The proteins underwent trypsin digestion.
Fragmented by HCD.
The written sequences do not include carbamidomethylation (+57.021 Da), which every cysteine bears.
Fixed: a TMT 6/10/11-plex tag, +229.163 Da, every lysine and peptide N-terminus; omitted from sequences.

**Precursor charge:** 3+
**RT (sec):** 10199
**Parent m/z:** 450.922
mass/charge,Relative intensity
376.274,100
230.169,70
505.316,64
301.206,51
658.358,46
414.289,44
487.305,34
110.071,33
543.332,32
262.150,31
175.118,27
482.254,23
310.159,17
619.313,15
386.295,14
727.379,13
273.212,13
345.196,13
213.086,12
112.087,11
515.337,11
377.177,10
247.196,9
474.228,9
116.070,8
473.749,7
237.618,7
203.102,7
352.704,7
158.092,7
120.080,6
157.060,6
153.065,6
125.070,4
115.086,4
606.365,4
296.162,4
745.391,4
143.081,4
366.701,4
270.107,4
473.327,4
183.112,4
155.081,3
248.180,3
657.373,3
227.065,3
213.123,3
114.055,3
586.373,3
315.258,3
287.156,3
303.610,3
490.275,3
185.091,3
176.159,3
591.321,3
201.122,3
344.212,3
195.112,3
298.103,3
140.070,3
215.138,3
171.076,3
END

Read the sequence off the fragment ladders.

Neutral precursor mass: 1349.744 Da, from m/z 450.922 at charge 3+.

y ladder (C-terminus first), start = water + proton (19.018):
y1 376.274: +357.256 = K(+229.16)
y2 505.316: +129.042 = E
y3 606.365: +101.049 = T
The last y ion falls 744.39 short of MH+, which corresponds to an unread stretch

b series, read from the N-terminus, beginning at a proton (1.007):
b1 301.206: +300.199 = A with the terminal +229.16
b2 414.289: +113.083 = L/I
b3 543.332: +129.043 = E
b4 658.358: +115.026 = D
b5 745.391: +87.033 = S
Interval from the last b ion to the full peptide (MH+ less H2O): 587.35 = an unread stretch

This spectrum was matched to AIEDSTEK, which has a computed mass of 1349.744 Da. Note that the steps do not separate L from I.

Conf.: high
Interpreted peaks: cleaved tag at 230.169; a1 at 273.212; b1 at 301.206; y1 at 376.274; a2 at 386.295; b2 at 414.289; y2-H2O at 487.305; y2 at 505.316; a3 at 515.337; b3 at 543.332; y3 at 606.365; b4 at 658.358; b5-H2O at 727.379; b5 at 745.391